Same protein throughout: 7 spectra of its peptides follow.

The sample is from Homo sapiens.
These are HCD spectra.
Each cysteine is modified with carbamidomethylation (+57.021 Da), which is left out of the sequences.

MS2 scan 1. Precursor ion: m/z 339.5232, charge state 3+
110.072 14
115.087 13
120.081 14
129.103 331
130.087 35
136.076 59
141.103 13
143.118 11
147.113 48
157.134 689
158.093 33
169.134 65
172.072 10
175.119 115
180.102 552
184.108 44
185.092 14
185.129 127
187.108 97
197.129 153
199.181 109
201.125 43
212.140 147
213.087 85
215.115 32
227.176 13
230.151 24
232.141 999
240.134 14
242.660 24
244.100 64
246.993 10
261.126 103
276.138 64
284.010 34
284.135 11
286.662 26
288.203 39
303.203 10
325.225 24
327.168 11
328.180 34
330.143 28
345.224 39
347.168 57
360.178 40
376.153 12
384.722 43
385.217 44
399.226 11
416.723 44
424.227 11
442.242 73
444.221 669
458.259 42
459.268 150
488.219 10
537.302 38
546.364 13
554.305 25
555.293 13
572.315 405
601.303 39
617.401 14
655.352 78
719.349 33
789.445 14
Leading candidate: ALLM(+15.99)KPDGR [confident]
Matched peaks: 232.141 -> y2, 157.134 -> a2, 444.221 -> y4, 572.315 -> y5, 185.129 -> b2, 175.119 -> y1, 199.181 -> internal-LL-CO, 261.126 -> internal-LM(+15.99), 213.087 -> internal-PD, 655.352 -> y6-CH4SO, 276.138 -> internal-M(+15.99)K, 347.168 -> y3, 416.723 -> y7++, 384.722 -> y7-CH4SO++, 360.178 -> y6++, 328.180 -> y6-CH4SO++, 719.349 -> y6, 158.093 -> y1-NH3, 215.115 -> y2-NH3, 330.143 -> y3-NH3, 286.662 -> y5++, 554.305 -> y5-H2O, 185.092 -> internal-PD-CO, 227.176 -> internal-LL, 555.293 -> y5-NH3, 488.219 -> internal-M(+15.99)KPD

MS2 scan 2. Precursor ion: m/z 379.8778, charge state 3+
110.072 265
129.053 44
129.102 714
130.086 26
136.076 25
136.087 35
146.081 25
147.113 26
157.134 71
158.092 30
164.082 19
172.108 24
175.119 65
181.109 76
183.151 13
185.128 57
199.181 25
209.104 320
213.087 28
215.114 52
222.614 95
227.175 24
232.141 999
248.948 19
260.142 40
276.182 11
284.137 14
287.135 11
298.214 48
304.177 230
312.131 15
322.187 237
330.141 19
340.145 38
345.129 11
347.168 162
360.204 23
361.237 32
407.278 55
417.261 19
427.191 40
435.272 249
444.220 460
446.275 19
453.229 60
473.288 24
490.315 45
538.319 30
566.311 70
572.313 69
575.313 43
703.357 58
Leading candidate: HALLMKPDGR [confident]
Matched peaks: 232.141 -> y2, 444.220 -> y4, 209.104 -> b2, 110.072 -> imm H, 435.272 -> b4, 322.187 -> b3, 304.177 -> b3-H2O, 347.168 -> y3, 222.614 -> y4++, 181.109 -> a2, 157.134 -> internal-AL-CO, 566.311 -> b5, 572.313 -> y5, 175.119 -> y1, 703.357 -> y6, 185.128 -> internal-AL, 407.278 -> a4, 215.114 -> y2-NH3, 298.214 -> internal-ALL, 260.142 -> internal-MK, 427.191 -> y4-NH3, 158.092 -> y1-NH3, 538.319 -> a5, 213.087 -> internal-PD, 199.181 -> internal-LL-CO, 227.175 -> internal-LL, 330.141 -> y3-NH3, 417.261 -> b4-H2O

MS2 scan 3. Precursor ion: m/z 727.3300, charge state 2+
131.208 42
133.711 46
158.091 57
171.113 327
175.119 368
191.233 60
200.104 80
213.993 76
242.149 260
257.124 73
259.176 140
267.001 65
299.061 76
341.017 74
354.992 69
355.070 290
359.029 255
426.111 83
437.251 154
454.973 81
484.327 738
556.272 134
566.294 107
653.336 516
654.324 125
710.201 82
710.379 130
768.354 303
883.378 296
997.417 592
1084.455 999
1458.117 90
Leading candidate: IGAQSNDDSEYVR [confident]
Matched peaks: 1084.455 -> y9, 997.417 -> y8, 175.119 -> y1, 171.113 -> b2, 768.354 -> y6, 883.378 -> y7, 242.149 -> b3, 437.251 -> y3, 566.294 -> y4, 200.104 -> internal-AQ, 257.124 -> internal-GAQ, 158.091 -> y1-NH3

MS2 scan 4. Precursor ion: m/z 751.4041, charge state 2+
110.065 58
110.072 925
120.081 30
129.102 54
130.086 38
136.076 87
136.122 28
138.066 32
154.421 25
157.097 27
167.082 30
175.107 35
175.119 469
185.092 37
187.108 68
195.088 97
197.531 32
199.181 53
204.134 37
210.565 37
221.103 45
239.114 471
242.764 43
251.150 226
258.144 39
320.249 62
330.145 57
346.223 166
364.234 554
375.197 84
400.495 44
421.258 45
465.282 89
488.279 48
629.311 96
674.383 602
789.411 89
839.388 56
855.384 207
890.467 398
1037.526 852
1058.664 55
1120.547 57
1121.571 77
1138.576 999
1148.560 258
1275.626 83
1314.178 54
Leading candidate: ILHTFTN(+0.98)SVIAER [confident]
Matched peaks: 1138.576 -> y10, 110.072 -> imm H, 1037.526 -> y9, 674.383 -> y6, 364.234 -> b3, 239.114 -> internal-HT, 175.119 -> y1, 890.467 -> y8, 251.150 -> internal-LH, 346.223 -> b3-H2O, 629.311 -> y11-H2O++, 465.282 -> b4, 789.411 -> y7, 375.197 -> y3, 1275.626 -> y11, 187.108 -> internal-SV, 199.181 -> a2, 488.279 -> y4, 221.103 -> internal-HT-H2O, 120.081 -> imm F

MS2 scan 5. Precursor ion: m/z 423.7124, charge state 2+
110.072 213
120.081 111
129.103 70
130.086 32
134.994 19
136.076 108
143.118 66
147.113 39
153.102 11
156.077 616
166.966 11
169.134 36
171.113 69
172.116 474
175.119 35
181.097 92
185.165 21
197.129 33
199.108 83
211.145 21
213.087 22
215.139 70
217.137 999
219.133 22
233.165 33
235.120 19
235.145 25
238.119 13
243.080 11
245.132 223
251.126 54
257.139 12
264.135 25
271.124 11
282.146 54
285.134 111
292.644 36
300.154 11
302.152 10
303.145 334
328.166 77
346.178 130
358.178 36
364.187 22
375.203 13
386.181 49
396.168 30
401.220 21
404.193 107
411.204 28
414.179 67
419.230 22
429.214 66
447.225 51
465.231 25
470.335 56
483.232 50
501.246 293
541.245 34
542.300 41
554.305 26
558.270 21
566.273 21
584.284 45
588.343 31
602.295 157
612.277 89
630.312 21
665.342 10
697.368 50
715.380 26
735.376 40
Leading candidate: MLTPTFH [confident]
Matched peaks: 217.137 -> a2, 156.077 -> y1, 303.145 -> y2, 501.246 -> y4, 245.132 -> b2, 110.072 -> imm H, 602.295 -> y5, 346.178 -> b3, 120.081 -> imm F, 285.134 -> y2-H2O, 404.193 -> y3, 181.097 -> internal-TP-H2O, 199.108 -> internal-TP, 328.166 -> b3-H2O, 215.139 -> internal-LT, 171.113 -> internal-TP-CO, 282.146 -> internal-TPT-H2O, 251.126 -> y4++, 447.225 -> internal-TPTF, 483.232 -> y4-H2O, 697.368 -> y6-H2O, 386.181 -> y3-H2O, 584.284 -> y5-H2O, 292.644 -> y5-H2O++, 197.129 -> internal-LT-H2O, 715.380 -> y6, 300.154 -> internal-TPT

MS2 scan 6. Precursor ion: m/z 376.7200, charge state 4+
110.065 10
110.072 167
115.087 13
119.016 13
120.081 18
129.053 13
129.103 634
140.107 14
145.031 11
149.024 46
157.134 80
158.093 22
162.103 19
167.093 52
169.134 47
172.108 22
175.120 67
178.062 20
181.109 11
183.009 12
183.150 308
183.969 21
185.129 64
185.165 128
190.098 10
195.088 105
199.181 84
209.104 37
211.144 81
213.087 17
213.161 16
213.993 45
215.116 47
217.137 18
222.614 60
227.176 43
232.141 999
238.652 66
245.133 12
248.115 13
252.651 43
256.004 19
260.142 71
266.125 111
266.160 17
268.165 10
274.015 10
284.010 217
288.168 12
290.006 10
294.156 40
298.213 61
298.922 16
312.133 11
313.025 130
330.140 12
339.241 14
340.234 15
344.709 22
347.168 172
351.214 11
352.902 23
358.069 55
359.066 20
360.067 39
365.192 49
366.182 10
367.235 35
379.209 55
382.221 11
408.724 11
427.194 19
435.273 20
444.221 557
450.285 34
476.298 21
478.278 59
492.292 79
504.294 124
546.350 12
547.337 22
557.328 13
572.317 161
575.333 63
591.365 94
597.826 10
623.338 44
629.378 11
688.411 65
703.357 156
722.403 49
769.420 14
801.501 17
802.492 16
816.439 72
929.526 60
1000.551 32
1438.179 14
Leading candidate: PLVGHALLMKPDGR [probable]
Matched peaks: 232.141 -> y2, 444.221 -> y4, 183.150 -> a2, 347.168 -> y3, 110.072 -> imm H, 572.317 -> y5, 703.357 -> y6, 185.165 -> internal-LV-CO, 504.294 -> b5, 266.125 -> internal-GHA, 195.088 -> internal-GH, 199.181 -> internal-LL-CO, 211.144 -> b2, 157.134 -> internal-AL-CO, 816.439 -> y7, 260.142 -> internal-MK, 175.120 -> y1, 688.411 -> b7, 185.129 -> internal-AL, 575.333 -> b6, 298.213 -> internal-ALL, 222.614 -> y4++, 929.526 -> y8, 379.209 -> internal-GHAL, 167.093 -> internal-GH-CO, 365.192 -> internal-VGHA, 215.116 -> y2-NH3, 227.176 -> internal-LL, 252.651 -> b5++, 294.156 -> internal-VGH, 209.104 -> internal-HA, 367.235 -> b4, 547.337 -> a6, 158.093 -> y1-NH3, 344.709 -> b7++, 476.298 -> a5, 435.273 -> internal-HALL, 427.194 -> y4-NH3, 217.137 -> internal-LM-CO, 213.087 -> internal-PD, 801.501 -> b8, 213.161 -> internal-LV, 339.241 -> a4, 330.140 -> y3-NH3, 288.168 -> b6++, 245.133 -> internal-LM, 181.109 -> internal-HA-CO, 408.724 -> y7++, 597.826 -> y11++

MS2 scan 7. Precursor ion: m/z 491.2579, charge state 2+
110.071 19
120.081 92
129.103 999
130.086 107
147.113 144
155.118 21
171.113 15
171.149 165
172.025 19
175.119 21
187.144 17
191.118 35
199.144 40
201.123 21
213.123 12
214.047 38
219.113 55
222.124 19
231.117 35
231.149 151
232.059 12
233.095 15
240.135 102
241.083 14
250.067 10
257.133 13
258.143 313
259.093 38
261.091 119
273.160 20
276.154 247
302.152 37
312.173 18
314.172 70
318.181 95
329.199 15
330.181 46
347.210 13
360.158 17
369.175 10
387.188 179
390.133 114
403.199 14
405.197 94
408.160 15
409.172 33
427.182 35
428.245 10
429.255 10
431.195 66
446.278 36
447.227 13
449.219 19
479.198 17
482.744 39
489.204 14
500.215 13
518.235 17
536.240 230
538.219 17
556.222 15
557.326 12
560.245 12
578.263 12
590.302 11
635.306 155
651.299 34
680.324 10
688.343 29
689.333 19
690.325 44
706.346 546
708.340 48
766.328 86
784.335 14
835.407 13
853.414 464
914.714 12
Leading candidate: KFAVMEEK [confident]
Matched peaks: 129.103 -> y1-H2O, 706.346 -> b6, 853.414 -> y7, 258.143 -> y2-H2O, 276.154 -> y2, 536.240 -> y4, 387.188 -> y3-H2O, 635.306 -> y5, 147.113 -> y1, 261.091 -> internal-ME, 390.133 -> internal-MEE, 130.086 -> y1-NH3, 318.181 -> internal-FAV, 405.197 -> y3, 120.081 -> imm F, 431.195 -> internal-AVME, 219.113 -> internal-FA, 330.181 -> b3-NH3, 482.744 -> parent-NH3++, 259.093 -> internal-EE, 302.152 -> internal-AVM, 446.278 -> b4, 191.118 -> internal-FA-CO, 231.117 -> internal-VM, 688.343 -> b6-H2O, 449.219 -> internal-FAVM, 689.333 -> b6-NH3, 518.235 -> y4-H2O, 360.158 -> internal-VME, 171.113 -> internal-AV, 233.095 -> internal-ME-CO, 329.199 -> b3-H2O, 241.083 -> internal-EE-H2O, 489.204 -> internal-VMEE, 835.407 -> b7, 347.210 -> b3, 429.255 -> b4-NH3

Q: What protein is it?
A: Cytochrome P450 4V2 (CYP4V2, Q6ZWL3).

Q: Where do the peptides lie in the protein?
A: PLVGHALLMKPDGR (58-71), HALLMKPDGR (62-71), ALLMKPDGR (63-71), MLTPTFH (149-155), IGAQSNDDSEYVR (209-221), ILHTFTNSVIAER (260-272), KFAVMEEK (471-478).

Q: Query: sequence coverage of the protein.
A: Of the 525 residues in the protein, the peptides cover 55, or 10%.